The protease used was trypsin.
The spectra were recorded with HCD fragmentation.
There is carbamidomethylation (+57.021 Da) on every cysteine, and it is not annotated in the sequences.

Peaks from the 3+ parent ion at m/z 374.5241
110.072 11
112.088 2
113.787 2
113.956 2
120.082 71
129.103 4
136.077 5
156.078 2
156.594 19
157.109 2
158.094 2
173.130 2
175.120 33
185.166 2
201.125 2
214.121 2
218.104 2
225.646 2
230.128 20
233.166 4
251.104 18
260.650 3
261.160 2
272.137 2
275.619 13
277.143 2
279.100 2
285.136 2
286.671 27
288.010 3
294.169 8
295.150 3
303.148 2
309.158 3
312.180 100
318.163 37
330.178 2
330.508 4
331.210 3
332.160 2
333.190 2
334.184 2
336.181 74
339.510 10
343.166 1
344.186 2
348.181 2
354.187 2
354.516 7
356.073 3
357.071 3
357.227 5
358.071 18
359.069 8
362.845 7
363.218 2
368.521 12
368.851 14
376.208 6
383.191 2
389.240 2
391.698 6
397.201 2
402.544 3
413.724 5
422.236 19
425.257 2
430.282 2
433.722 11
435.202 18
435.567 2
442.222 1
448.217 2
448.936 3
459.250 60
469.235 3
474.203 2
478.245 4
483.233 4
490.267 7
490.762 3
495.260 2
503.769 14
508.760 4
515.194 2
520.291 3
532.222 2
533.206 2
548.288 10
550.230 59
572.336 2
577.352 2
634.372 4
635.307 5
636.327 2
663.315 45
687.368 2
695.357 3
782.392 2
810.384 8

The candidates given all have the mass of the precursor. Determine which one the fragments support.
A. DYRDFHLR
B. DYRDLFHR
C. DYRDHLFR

Which one? B, DYRDLFHR. Matches (b and y ions) = 13 for A, 19 for B and 12 for C.

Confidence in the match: 99%
Ions assigned: 312.180 y2; 336.181 y7+++; 120.082 imm(F); 459.250 y3; 550.230 b4; 663.315 b5; 175.120 y1; 286.671 y4++; 230.128 y3++; 422.236 y6++; 156.594 y2++; 251.104 a2; 435.202 b3; 503.769 y7++; 368.851 precursor-NH3+++; 275.619 b4++; 368.521 precursor-H2O+++; 110.072 imm(H); 548.288 internal YRDL; 294.169 y2-H2O; 810.384 b6; 136.077 imm(Y); 413.724 y6-NH3++; 233.166 internal LF-CO; 295.150 y2-NH3; 572.336 y4; 533.206 b4-NH3; 532.222 b4-H2O; 285.136 internal FH; 344.186 y5++; 687.368 y5; 272.137 internal RD; 112.088 imm(R-NH3); 158.094 y1-NH3; 157.109 y1-H2O; 495.260 y7-NH3++; 261.160 internal LF; 218.104 b3++; 782.392 a6; 279.100 b2; 332.160 b5++; 442.222 y3-NH3